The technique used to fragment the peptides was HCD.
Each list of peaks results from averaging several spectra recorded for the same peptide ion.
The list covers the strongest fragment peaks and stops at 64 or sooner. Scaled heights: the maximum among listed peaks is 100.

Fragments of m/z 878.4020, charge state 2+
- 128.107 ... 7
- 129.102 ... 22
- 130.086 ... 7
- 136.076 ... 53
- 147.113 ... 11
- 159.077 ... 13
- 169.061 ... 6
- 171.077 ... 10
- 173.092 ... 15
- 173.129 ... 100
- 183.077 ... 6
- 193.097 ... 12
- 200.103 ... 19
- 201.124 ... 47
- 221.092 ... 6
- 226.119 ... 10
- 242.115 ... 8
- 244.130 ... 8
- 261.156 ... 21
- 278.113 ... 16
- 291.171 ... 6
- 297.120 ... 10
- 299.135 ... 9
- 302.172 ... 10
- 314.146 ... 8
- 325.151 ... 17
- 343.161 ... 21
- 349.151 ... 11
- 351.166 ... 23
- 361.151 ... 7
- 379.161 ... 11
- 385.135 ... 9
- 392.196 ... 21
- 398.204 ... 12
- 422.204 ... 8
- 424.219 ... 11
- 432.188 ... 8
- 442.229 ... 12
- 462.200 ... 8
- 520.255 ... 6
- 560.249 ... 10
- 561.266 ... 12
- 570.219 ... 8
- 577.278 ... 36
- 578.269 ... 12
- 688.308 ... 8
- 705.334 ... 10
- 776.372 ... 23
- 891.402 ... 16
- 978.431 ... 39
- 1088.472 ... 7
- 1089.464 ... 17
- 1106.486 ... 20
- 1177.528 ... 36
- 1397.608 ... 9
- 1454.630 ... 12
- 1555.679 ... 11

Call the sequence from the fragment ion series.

Precursor at m/z 878.4020 and 2+, hence neutral mass 1754.789 Da.

The y ions, taken from the C-terminus, build up from water plus a proton (19.018):
y1 147.113: +128.095 = K
y2 261.156: +114.043 = N
y3 392.196: +131.040 = M
y4 520.255: +128.059 = Q
y5 577.278: +57.023 = G
y6 705.334: +128.056 = Q
y7 776.372: +71.038 = A
y8 891.402: +115.030 = D
y9 978.431: +87.029 = S
y10 1106.486: +128.055 = Q
y11 1177.528: +71.042 = A
y13 1397.608: +220.080 = a mass that would fit G + Y
y14 1454.630: +57.022 = G
y15 1555.679: +101.049 = T
Between the last y ion and the whole peptide (MH+): 200.12 = a mass that would fit L/I + S, or T + V

Start at 1.007 (a proton) and follow the b series from the N-terminus:
b2 201.124: +200.117 = a mass that would fit L/I + S, or T + V
b3 302.172: +101.048 = T

What the steps support is [200.117]TG[220.080]AQSDAQGQMNK; they leave the rest open.

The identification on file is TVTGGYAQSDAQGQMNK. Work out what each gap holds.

TV weighs 200.116, for the gap of 200.117.
GY weighs 220.085, for the gap of 220.080.
Calculated mass 1754.789 Da; observed 1754.789 Da.

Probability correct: 99%
Annotation:
y1-H2O 129.102
y1-NH3 130.086
imm(Y) 136.076
y1 147.113
internal TG 159.077
a2 173.129
internal GY-CO 193.097
internal AQ 200.103
b2 201.124
internal GY 221.092
y2-NH3 244.130
y2 261.156
internal GGY 278.113
b3 302.172
internal QGQ 314.146
internal GGYA 349.151
internal TGGY 379.161
y3 392.196
b5-H2O 398.204
y4 520.255
y5-NH3 560.249
b6-H2O 561.266
y5 577.278
y6-NH3 688.308
y6 705.334
y7 776.372
y8 891.402
y9 978.431
y10-H2O 1088.472
y10-NH3 1089.464
y10 1106.486
y11 1177.528
y13 1397.608
y14 1454.630
y15 1555.679